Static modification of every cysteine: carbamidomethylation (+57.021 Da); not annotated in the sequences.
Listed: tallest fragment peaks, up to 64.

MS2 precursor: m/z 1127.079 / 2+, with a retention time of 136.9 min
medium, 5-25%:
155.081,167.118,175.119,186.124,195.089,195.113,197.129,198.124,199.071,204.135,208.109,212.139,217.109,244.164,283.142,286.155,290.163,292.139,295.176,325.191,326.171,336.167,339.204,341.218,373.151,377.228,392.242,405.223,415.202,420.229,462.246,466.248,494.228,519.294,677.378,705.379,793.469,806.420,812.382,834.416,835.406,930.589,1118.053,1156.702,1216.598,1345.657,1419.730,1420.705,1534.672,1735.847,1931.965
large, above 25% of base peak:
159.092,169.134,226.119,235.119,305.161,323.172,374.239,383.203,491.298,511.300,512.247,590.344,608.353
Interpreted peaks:
y2: 204.135
y4: 374.239
y5: 511.300
y6: 608.353
y8: 793.469
y14: 1419.730
b2: 195.113
b3: 323.172
b4: 420.229
b5: 519.294
b6: 705.379
b7: 834.416
b11: 1216.598
b12: 1345.657
y2-H2O: 186.124
b3-H2O: 305.161
a2: 167.118
a3: 295.176
a5: 491.298
a6: 677.378
a7: 806.420
p-H2O^2: 1118.053
internal-GP: 155.081
internal-PV-CO: 169.134
internal-HG: 195.089
internal-PV: 197.129
internal-PQ-CO: 198.124
internal-PQ: 226.119
internal-PH: 235.119
internal-VW: 286.155
internal-PHG: 292.139
internal-PLD: 326.171
internal-WEG: 373.151
internal-PHGL: 405.223
internal-VWE: 415.202
internal-PHGLG: 462.246
W immonium: 159.092
What it could be: {"PPQPVWEGPLDEDGKPHGLGK": "99%"}
Bond coverage: 13 of 20 | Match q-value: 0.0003 | Species: Chlamydomonas reinhardtii

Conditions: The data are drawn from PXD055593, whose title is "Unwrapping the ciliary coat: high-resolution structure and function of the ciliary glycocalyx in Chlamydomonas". The sample was taken from Chlamydomonas reinhardtii. Recorded for this sample: strain: M32; genotype: wild type; material: isolated cilia. Peptides were generated by digestion with trypsin. Peptides were fragmented with HCD and the spectra were recorded on Q Exactive HF.